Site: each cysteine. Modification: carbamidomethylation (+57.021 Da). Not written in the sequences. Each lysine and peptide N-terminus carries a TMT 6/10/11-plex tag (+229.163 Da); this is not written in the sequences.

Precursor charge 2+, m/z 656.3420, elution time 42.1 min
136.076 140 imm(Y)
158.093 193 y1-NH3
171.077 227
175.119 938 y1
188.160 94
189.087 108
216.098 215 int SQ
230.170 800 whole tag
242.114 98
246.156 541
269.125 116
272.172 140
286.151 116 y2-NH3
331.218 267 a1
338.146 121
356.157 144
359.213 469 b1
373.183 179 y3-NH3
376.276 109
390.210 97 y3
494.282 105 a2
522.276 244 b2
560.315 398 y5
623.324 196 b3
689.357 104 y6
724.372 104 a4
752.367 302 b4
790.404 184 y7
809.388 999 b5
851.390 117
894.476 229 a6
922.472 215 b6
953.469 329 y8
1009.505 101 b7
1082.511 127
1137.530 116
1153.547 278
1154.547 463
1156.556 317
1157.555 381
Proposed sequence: EYTEGISQR
Chance of being right: 0.99
PTMs: only the fixed ones | Molecular formula: C53[13C]4H91N14[15N]O20 | Precursor error: +1.9 ppm | Cleavages seen: 8 of 8 | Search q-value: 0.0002 | From protein: Mitochondrial fission factor (Mff, Q6PCP5) | Measured neutral mass: 1310.669 Da

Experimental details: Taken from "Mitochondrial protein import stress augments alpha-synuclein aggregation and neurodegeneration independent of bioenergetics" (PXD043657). Sample origin: Mus musculus. Recorded for this sample: material: spinal cord, Triton X-100 insoluble fraction; extract: 0.5% Triton X-100 insoluble fraction. Protein digestion was performed with trypsin. Spectra from Orbitrap Fusion Lumos.